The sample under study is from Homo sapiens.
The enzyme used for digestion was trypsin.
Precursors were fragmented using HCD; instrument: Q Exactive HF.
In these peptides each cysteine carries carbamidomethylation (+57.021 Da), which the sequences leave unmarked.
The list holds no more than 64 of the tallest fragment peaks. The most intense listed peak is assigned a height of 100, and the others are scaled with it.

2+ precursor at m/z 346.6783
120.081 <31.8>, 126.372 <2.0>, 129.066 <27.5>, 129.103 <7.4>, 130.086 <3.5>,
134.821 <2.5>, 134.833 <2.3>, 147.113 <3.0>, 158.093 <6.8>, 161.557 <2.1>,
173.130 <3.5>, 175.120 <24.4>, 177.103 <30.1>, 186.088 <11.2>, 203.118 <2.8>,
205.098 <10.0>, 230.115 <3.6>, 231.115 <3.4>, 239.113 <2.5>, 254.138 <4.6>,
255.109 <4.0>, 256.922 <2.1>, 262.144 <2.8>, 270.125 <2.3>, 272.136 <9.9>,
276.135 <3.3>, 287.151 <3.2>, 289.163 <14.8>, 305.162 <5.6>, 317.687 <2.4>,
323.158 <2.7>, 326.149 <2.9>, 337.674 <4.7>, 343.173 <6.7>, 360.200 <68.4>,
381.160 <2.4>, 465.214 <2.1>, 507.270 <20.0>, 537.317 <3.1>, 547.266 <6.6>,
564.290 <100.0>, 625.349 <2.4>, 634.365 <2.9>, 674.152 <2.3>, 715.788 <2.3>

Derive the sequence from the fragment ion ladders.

The precursor is at m/z 346.6783, its charge is 2+, and its neutral mass is 691.342 Da.

From a start of water plus a proton (19.018), the y ions read from the C-terminal end:
y1 175.120: +156.102 = R
y2 289.163: +114.043 = N
y3 360.200: +71.037 = A
y4 507.270: +147.070 = F
y5 564.290: +57.020 = G
MH+ minus the last y ion: 128.06 = tentatively Q, or A + G, order unknown

Take a proton (1.007) as the start and read the b series from the N-terminus:
b ion 129.066: +128.059 = tentatively Q, or A + G, order unknown
b ion 186.088: +57.022 = G

These steps get as far as (128.059 Da)GFANR, leaving the gaps open.

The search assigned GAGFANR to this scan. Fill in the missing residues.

128.059 Da is GA, whose residues add up to 128.059.
Peptide mass: 691.340 Da (calculated).

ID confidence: near certain
Fragment ions: 120.08 = imm(F), 129.07 = b2, 158.09 = a3, 175.12 = y1, 177.10 = int. GF-CO, 186.09 = b3, 205.10 = int. GF, 254.14 = y4 2+, 272.14 = y2-NH3, 276.14 = int. AGF, 289.16 = y2, 337.67 = precursor-H2O 2+, 343.17 = y3-NH3, 360.20 = y3, 507.27 = y4, 547.27 = y5-NH3, 564.29 = y5